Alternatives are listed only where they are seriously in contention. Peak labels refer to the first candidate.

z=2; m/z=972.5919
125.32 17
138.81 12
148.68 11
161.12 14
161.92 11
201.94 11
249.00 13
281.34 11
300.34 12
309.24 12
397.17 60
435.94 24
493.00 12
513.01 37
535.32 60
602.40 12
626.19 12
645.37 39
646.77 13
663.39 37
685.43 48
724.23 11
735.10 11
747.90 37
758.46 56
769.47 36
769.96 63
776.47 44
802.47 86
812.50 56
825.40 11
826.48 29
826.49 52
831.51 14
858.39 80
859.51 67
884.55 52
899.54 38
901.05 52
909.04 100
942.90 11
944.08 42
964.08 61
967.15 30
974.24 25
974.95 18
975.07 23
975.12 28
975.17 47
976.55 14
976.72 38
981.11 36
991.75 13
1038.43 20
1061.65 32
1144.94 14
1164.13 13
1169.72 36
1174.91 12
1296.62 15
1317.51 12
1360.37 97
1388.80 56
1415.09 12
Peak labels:
m/z 535.32: y4
m/z 663.39: y5
m/z 776.47: y6
m/z 1388.80: y11
m/z 802.47: y13 2+
m/z 685.43: b6
m/z 884.55: b8
m/z 769.47: b13 2+
m/z 899.54: b15 2+
m/z 964.08: prec-NH3 2+
Candidate: VKLSKEAKQRLQQLFK [99%]
Modified residues: none | Formula: C88H154N26O23 | Share of listed intensity explained: 25% | Cleavages seen: 9 of 15 | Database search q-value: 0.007 | Species: Mus musculus | Measured neutral mass: 1943.169 Da | Order not shown by the fragments: V1-L3, S4-K5, A7-K8, Q9-R10, L14-F15

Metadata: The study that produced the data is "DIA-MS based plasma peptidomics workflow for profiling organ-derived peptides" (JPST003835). Sample from Mus musculus. The sample: material: liver; extract: endogenous peptide extract. Digestion enzyme: none used. Instrument | timsTOF HT.